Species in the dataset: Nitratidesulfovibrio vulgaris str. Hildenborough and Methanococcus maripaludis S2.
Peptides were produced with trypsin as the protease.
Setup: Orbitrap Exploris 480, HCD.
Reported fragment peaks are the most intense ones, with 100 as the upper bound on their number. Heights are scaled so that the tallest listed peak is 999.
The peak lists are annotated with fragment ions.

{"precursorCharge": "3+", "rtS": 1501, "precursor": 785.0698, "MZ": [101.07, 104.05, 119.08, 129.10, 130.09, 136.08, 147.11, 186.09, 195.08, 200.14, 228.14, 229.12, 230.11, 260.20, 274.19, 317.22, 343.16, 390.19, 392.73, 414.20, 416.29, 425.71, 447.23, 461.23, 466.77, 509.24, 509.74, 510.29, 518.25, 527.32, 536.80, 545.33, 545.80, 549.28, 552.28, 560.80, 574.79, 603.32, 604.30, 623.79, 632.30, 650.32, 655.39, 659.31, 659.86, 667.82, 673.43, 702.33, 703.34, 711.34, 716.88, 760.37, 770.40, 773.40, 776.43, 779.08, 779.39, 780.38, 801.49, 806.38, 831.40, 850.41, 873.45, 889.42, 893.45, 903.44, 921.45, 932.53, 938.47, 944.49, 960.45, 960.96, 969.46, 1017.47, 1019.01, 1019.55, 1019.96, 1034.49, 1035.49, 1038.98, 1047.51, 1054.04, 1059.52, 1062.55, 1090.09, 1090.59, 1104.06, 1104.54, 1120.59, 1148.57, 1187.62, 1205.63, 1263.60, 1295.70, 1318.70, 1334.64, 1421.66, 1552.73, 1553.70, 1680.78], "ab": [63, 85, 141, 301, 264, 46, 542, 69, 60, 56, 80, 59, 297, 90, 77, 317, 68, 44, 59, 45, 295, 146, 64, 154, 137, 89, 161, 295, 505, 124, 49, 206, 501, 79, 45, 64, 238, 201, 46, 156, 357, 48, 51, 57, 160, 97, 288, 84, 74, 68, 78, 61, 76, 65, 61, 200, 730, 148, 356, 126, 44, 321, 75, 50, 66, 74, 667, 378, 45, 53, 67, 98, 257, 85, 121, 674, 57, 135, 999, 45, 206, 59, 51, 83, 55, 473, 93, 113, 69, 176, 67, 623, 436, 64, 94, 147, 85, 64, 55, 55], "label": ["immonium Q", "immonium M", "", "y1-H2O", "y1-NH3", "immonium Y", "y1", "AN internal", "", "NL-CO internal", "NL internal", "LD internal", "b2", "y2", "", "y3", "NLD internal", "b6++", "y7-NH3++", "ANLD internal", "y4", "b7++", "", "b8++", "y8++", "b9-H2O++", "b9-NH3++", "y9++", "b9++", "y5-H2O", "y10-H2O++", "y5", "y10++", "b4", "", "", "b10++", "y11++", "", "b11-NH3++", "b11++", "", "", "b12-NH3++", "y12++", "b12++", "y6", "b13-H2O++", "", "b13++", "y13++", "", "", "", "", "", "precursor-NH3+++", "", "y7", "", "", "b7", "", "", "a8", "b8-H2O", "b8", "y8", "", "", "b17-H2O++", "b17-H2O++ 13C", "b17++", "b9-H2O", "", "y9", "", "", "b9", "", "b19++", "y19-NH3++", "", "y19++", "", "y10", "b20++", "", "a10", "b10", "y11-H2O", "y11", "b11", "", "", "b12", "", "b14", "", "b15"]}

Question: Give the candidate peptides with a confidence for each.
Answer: TQYRTEAANLDASMQKEVGIK (almost certain, 99%)

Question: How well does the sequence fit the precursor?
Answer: The calculated value is m/z 785.0654, and the resulting error is +5.6 ppm.